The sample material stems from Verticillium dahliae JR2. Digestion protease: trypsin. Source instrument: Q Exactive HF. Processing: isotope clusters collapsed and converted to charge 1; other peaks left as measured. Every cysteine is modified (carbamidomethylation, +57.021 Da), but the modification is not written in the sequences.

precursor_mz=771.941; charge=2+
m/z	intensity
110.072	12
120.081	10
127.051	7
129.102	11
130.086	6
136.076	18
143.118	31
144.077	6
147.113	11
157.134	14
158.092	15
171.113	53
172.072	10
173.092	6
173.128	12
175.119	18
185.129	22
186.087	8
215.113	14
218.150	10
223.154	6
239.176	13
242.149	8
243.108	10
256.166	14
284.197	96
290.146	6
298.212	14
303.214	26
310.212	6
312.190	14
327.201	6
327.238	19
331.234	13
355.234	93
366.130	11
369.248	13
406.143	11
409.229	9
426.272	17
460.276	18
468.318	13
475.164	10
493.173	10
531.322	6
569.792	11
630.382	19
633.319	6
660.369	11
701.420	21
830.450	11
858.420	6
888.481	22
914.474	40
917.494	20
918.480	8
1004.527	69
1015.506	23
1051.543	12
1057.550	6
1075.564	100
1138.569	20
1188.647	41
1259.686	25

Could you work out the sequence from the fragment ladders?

From precursor m/z 771.941 and charge 2+, the neutral mass comes to 1541.867 Da.

The y ions, taken from the C-terminus, build up from water plus a proton (19.018):
y1 147.113: +128.095 = K
y2 218.150: +71.037 = A
y3 331.234: +113.084 = L/I
y4 460.276: +129.042 = E
y6 630.382: +170.106 = maybe A + V, or G + L/I; order not shown
y7 701.420: +71.038 = A
y9 917.494: +216.074 = maybe D + T, or E + S; order not shown
y10 1004.527: +87.033 = S
y11 1075.564: +71.037 = A
y12 1188.647: +113.083 = L/I
y13 1259.686: +71.039 = A
Last y -> MH+ (whole peptide): 283.19 = an unread stretch

Stepping through the b ions from the N-terminus, beginning from a proton (1.007):
b2 171.113: +170.106 = maybe A + V, or G + L/I; order not shown
b3 284.197: +113.084 = L/I
b4 355.234: +71.037 = A
b5 468.318: +113.084 = L/I

Reading, N- to C-terminus: [170.106]LALAS[216.074]A[170.106]ELAK (unresolved stretches are given as masses). Mass does not tell L from I, so L stands for either.

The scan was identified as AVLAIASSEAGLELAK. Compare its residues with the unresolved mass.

AV accounts for the 170.106 gap (calc. 170.106).
SE accounts for the 216.074 gap (calc. 216.075).
GL accounts for the 170.106 gap (calc. 170.106).
Whole peptide: calculated 1541.866 Da, measured 1541.867.

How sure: 99%
Annotation: y11 = 1075.56, b3 = 284.20, b4 = 355.23, y10 = 1004.53, b2 = 171.11, y12 = 1188.65, a2 = 143.12, y13 = 1259.69, int LA = 185.13, y7 = 701.42, y9 = 917.49, a4 = 327.24, y6 = 630.38, y4 = 460.28, int LA-CO = 157.13, int LAI = 298.21, int AIA = 256.17, int LAIA = 369.25, y3 = 331.23, b5 = 468.32, y1 = 147.11, y1-H2O = 129.10, y2 = 218.15, int AGL = 242.15, y11-H2O = 1057.55, y1-NH3 = 130.09